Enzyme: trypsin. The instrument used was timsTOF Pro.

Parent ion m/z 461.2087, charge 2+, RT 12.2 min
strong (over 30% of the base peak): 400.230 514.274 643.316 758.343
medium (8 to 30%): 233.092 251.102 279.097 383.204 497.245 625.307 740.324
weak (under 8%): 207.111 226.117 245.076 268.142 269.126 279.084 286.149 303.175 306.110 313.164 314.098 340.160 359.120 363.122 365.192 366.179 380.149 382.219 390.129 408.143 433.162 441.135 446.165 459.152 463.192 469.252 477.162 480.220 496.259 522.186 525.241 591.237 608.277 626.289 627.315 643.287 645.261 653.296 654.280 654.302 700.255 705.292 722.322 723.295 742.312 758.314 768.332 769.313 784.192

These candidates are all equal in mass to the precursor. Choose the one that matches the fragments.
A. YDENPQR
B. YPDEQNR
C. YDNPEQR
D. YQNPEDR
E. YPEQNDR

A fits best. The b and y ion matches total 8 for A, 1 for B, 4 for C, 1 for D and 1 for E.

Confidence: 0.99
Ions assigned:
y(6): 758.343
y(5): 643.316
y(3): 400.230
y(4): 514.274
y(3)-NH3: 383.204
b(2): 279.097
y(6)-H2O: 740.324
a(2): 251.102
y(4)-NH3: 497.245
y(5)-H2O: 625.307
y(5)-NH3: 626.289
y(2)-NH3: 286.149
y(2): 303.175
b(3): 408.143
int. DEN: 359.120
y(3)-H2O: 382.219
int. DE: 245.076
b(3)-H2O: 390.129
b(4): 522.186
int. NPQ: 340.160
int. PQ: 226.117
y(4)-H2O: 496.259
a(3): 380.149